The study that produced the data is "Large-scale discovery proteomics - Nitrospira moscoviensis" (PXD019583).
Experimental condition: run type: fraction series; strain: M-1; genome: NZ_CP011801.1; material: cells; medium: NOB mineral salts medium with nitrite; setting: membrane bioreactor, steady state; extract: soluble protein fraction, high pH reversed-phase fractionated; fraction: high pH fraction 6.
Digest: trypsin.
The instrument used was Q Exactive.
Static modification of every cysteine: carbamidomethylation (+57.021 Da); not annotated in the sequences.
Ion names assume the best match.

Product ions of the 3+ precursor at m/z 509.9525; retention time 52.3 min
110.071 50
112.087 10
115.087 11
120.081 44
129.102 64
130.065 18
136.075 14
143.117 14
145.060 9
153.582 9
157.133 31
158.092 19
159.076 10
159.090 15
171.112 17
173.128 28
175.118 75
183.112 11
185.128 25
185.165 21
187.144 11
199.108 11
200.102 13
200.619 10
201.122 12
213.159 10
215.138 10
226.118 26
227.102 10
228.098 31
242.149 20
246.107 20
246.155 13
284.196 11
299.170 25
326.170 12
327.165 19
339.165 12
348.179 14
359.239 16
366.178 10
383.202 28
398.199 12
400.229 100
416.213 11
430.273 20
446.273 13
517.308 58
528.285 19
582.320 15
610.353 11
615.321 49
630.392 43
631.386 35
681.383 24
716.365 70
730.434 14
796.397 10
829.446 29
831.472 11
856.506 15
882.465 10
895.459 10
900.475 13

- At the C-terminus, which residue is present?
  Arginine, symbol R.

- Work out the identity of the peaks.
  112.087 -> immonium R-NH3, 145.060 -> b2+, 158.092 -> y1-NH3+, 175.118 -> y1+, 200.619 -> y3++, 228.098 -> b3-H2O+, 242.149 -> internal AVA, 246.107 -> b3+, 284.196 -> internal VIA, 327.165 -> b4-H2O+, 383.202 -> y3-NH3+, 400.229 -> y3+, 528.285 -> y4+, 610.353 -> b7-H2O+, 615.321 -> y5+, 681.383 -> b8-H2O+, 716.365 -> y6+, 829.446 -> y7+, 882.465 -> y8-H2O+, 900.475 -> y8+

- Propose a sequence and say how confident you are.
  {"SGTVIAVALTSQPQR": 0.98}
Likely interfering peptide: KAEHLDTVLSALAR/3 at m/z 508.62, with 246.155 -> y2+, 359.239 -> y3+, 430.273 -> y4+, 517.308 -> y5+, 630.392 -> y6+